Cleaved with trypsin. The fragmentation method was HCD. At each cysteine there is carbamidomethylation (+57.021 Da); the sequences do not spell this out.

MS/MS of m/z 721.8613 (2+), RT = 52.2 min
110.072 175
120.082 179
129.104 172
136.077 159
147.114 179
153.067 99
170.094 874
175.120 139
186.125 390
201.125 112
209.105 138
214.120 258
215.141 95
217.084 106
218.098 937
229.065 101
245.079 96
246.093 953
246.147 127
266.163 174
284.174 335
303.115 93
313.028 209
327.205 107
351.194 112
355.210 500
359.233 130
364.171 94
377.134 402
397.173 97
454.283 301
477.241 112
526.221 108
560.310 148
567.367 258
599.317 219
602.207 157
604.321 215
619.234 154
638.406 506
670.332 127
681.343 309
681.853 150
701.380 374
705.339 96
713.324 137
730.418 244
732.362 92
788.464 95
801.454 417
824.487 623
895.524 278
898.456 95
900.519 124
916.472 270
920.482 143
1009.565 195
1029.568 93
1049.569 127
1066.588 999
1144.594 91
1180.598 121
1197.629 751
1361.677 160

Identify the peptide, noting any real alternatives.
NMMGNAWALVAHK
Reliability: 99%

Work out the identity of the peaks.
110.072 -> immonium H; 129.104 -> y1-H2O; 147.114 -> y1; 209.105 -> int. AH; 218.098 -> a2; 229.065 -> b2-NH3; 246.093 -> b2; 266.163 -> y2-H2O; 284.174 -> y2; 303.115 -> int. MGN; 355.210 -> y3; 377.134 -> b3; 454.283 -> y4; 567.367 -> y5; 599.317 -> y11 2+; 602.207 -> b6-NH3; 619.234 -> b6; 638.406 -> y6; 824.487 -> y7; 895.524 -> y8; 1009.565 -> y9; 1049.569 -> y10-NH3; 1066.588 -> y10; 1180.598 -> y11-NH3; 1197.629 -> y11

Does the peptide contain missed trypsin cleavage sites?
No, none.

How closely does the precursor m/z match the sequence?
The deviation from the calculated m/z of 721.8552 is +8.4 ppm.